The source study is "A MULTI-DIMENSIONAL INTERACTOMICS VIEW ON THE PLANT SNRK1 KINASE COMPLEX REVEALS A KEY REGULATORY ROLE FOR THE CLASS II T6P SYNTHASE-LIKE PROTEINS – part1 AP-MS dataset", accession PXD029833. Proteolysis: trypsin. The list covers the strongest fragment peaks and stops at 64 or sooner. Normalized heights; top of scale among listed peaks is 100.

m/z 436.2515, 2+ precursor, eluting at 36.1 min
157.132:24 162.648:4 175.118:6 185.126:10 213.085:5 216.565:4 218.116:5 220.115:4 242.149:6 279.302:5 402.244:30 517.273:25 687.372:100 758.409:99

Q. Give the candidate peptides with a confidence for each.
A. IAGLDVQR 99%

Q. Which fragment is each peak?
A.
- 157.132: a2
- 175.118: y1
- 185.126: b2
- 242.149: b3
- 402.244: y3
- 517.273: y4
- 687.372: y6
- 758.409: y7

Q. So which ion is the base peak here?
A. The annotation at m/z 687.372 is y6, which stands for the last 6 residues (GLDVQR), charge 1+.

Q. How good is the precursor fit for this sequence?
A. Against the calculated m/z of 436.2534, the error is -4.4 ppm.